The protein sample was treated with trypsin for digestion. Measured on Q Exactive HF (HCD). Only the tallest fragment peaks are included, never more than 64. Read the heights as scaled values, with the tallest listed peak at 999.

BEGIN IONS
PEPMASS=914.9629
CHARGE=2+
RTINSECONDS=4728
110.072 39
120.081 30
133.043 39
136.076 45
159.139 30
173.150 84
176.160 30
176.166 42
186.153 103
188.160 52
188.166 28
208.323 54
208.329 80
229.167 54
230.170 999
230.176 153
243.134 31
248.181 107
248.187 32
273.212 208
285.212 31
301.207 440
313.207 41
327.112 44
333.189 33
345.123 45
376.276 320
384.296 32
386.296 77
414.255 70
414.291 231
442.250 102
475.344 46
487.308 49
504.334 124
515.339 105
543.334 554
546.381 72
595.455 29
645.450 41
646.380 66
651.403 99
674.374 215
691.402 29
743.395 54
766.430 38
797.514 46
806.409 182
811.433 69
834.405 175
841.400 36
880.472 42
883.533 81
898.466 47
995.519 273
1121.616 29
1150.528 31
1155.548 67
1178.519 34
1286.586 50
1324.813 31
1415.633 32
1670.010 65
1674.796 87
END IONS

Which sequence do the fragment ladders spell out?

Precursor (2+) at m/z 914.9629: neutral mass 1827.911 Da.

Stepping through the y ions from the C-terminus, beginning from water plus a proton (19.018):
y1 376.276: +357.258 = K(+229.16)
y2 504.334: +128.058 = Q
y3 651.403: +147.069 = F
y4 811.433: +160.030 = C(+57.02)
y5 898.466: +87.033 = S
y6 995.519: +97.053 = P
y7 1155.548: +160.029 = C(+57.02)
y8 1286.586: +131.038 = M
y9 1415.633: +129.047 = E
Step from the last y ion to MH+: 413.29 = a gap that may be A + L/I, after taking off the terminal +229.16 (this step gives no order)

b ions, from the N-terminus, starting at a proton (1.007):
b1 301.207: +300.200 = A with the terminal +229.16
b2 414.291: +113.084 = L/I
b3 543.334: +129.043 = E
b4 674.374: +131.040 = M
b5 834.405: +160.031 = C(+57.02)
b ion 1178.519: +344.114 = unidentified residues
From the last b ion to the whole peptide (MH+, less water): 632.39 = unidentified residues

Calculated mass 1827.909 Da; matched peptide (tmt)-ALEMC(cam)PSC(cam)FQK(tmt). Telling L from I takes more than these masses.

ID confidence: 99%
Marked peaks: immonium F (120.081); immonium C(cam) (133.043); cleaved tag (230.170); int. LE (243.134); a1+ (273.212); b1+ (301.207); int. C(cam)PS-H2O (327.112); int. C(cam)PS (345.123); y1+ (376.276); a2+ (386.296); b2+ (414.291); y2-NH3+ (487.308); y2+ (504.334); a3+ (515.339); b3+ (543.334); a4+ (646.380); y3+ (651.403); b4+ (674.374); a5+ (806.409); y4+ (811.433); b5+ (834.405); y5+ (898.466); y6+ (995.519); a8+ (1150.528); y7+ (1155.548); b8+ (1178.519); y8+ (1286.586); y9+ (1415.633)